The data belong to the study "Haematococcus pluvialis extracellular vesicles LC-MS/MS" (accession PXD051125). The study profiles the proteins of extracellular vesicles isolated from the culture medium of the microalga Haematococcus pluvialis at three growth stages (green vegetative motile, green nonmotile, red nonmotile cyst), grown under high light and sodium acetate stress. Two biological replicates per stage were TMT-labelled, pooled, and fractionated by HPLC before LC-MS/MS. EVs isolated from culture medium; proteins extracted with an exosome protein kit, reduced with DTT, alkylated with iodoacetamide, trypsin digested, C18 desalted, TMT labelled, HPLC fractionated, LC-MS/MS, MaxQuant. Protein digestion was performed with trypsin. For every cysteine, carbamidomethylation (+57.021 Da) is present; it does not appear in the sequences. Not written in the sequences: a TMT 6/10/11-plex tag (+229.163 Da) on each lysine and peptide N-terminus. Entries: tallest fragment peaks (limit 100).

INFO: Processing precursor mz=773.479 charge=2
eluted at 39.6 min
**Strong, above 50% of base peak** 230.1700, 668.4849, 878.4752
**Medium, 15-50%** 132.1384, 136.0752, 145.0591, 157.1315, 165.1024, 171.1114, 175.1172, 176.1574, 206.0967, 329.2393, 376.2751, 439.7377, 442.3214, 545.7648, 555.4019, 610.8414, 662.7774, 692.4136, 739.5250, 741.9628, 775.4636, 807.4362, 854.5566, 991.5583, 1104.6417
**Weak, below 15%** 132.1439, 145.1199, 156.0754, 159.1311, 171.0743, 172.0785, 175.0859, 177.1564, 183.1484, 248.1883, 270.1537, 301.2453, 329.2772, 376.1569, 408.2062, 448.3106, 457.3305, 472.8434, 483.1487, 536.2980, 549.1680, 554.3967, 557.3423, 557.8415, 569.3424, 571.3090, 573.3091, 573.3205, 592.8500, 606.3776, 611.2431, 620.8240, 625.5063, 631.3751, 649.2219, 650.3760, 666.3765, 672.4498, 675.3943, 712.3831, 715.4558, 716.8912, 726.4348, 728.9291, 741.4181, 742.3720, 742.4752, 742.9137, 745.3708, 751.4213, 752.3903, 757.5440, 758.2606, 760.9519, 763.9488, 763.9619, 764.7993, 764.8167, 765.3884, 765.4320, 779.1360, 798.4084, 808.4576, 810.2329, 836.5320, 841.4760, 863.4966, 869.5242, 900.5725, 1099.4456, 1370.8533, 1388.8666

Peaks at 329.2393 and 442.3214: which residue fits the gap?
The observed gap, 113.0821, agrees with the residue mass of leucine or isoleucine (L/I), 113.0841.

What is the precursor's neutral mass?
By the relation M = (m/z − 1.00728) × 2, M is 1544.943 Da.

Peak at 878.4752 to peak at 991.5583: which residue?
Between the peaks lies a gap of 113.0831, matching leucine or isoleucine (L/I), for which the residue mass is 113.0841.

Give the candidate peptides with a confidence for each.
VLIIADGATSK (confident, 99%)

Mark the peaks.
230.1700 = cleaved tag, 301.2453 = a1+, 329.2393 = b1+, 376.2751 = y1+, 439.7377 = y7++, 442.3214 = b2+, 555.4019 = b3+, 668.4849 = b4+, 675.3943 = y5-NH3+, 692.4136 = y5+, 739.5250 = b5+, 807.4362 = y6+, 836.5320 = b6-H2O+, 854.5566 = b6+, 878.4752 = y7+, 991.5583 = y8+, 1104.6417 = y9+

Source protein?
FAD_binding_3 domain-containing protein (HaLaN_25581, A0A699ZYU3, Haematococcus lacustris), residues 38 to 48.

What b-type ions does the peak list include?
b1, b2, b3, b4, b5 and b6.

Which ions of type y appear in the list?
y1, y5, y6, y7, y8 and y9.